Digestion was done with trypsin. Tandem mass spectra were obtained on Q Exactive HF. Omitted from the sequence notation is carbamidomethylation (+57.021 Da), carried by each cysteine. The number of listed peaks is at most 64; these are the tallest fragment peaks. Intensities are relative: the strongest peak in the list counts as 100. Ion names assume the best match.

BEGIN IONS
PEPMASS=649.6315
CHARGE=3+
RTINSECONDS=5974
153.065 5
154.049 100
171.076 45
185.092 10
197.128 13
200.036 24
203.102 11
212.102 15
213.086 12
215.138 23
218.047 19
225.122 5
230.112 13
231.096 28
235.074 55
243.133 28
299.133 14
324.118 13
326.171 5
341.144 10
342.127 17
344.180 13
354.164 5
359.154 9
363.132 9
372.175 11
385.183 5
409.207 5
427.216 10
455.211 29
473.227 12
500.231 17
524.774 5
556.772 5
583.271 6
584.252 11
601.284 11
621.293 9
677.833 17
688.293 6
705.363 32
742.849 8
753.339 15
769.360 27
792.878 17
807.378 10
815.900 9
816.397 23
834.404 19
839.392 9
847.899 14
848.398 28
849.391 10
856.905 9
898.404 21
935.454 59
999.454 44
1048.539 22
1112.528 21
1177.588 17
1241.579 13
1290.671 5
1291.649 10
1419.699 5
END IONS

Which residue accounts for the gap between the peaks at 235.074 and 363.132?
The observed gap, 128.058, agrees with the residue mass of glutamine (Q), 128.059.

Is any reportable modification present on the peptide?
Yes, the following: oxidation on M2 and oxidation on M12.

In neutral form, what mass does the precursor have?
It comes to 1945.873 Da, via (m/z − 1.00728) × 3.

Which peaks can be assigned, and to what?
409.207,y3 +FDK
769.360,y6 +GM(ox)R
385.183,y6(2+)
898.404,y7 +E
999.454,y8 +T
500.231,y8(2+)
1112.528,y9 +I
556.772,y9(2+)
1241.579,y10 +E
621.293,y10(2+)
677.833,y11(2+) +L
792.878,y13(2+) +TE
856.905,y14(2+) +Q
235.074,b2 +SM(ox)
363.132,b3 +Q
705.363,y6-CH4SO
834.404,y7-CH4SO
935.454,y8-CH4SO
1048.539,y9-CH4SO
524.774,y9-CH4SO(2+)
1177.588,y10-CH4SO
1290.671,y11-CH4SO
1419.699,y12-CH4SO
847.899,y14-H2O(2+)
848.398,y14-NH3(2+)
171.076,b2-CH4SO
299.133,b3-CH4SO
688.293,b6-H2O
326.171,internal-TEL-H2O
341.144,internal-QTE-H2O
344.180,internal-TEL
354.164,internal-ELE-H2O
359.154,internal-QTE
372.175,internal-ELE

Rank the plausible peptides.
SM(ox)QTELEITEGM(ox)RFDK (confident)

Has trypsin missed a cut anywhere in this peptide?
After R13; 1 in total.

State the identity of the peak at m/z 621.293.
The annotation at m/z 621.293 is y10(2+), which stands for the last 10 residues (EITEGMRFDK), charge 2+.